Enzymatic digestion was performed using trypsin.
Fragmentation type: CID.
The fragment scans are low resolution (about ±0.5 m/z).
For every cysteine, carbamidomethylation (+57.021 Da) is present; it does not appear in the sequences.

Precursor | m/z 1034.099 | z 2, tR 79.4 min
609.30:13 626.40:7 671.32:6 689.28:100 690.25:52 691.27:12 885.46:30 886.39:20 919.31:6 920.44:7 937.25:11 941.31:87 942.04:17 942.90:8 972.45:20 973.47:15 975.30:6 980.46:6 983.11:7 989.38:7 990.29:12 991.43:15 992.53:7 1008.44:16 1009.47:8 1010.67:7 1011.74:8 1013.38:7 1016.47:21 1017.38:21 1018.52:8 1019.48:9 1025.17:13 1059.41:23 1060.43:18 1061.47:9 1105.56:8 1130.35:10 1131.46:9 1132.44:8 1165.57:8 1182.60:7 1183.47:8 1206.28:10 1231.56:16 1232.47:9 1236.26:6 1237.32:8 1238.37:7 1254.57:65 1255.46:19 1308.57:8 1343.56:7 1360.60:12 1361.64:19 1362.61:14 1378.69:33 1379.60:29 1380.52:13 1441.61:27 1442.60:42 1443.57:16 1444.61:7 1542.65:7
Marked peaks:
689.28  y6+
885.46  y8+ +PV
972.45  y9+ +S
1059.41  y10+ +S
1231.56  y12+ +TA
1441.61  y14+ +PL
1542.65  y15+ +T
942.04  y18++ +ILN
626.40  b6+
1008.44  b10+
1182.60  b12+ +SS
1378.69  b14+ +PV
671.32  y6-H2O+
609.30  b6-NH3+
919.31  b9-H2O+
920.44  b9-NH3+
991.43  b10-NH3+
1165.57  b12-NH3+
1360.60  b14-H2O+
1361.64  b14-NH3+
980.46  a10+
1025.17  parent-H2O++
690.25  y6+ 13C
886.39  y8+ 13C
973.47  y9+ 13C
992.53  b10-NH3+ 13C
1009.47  b10+ 13C
1060.43  y10+ 13C
1232.47  y12+ 13C
1362.61  b14-NH3+ 13C
1379.60  b14+ 13C
Candidate: LAILNTPLTASSPVPGLFQK
Certainty: fairly confident, 90%
Other contenders: -
Modifications: none
Molecular formula: C96H159N23O27
Calculated mass: 2066.1776 Da
Share of listed intensity explained: 54%
Backbone bonds with an ion: 8 of 19
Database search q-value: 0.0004
Precursor neutral mass: 2066.183 Da
Stretches of unproven order: L1-A2, I3-N5, P7-L8, T9-A10, P13-V14, P15-K20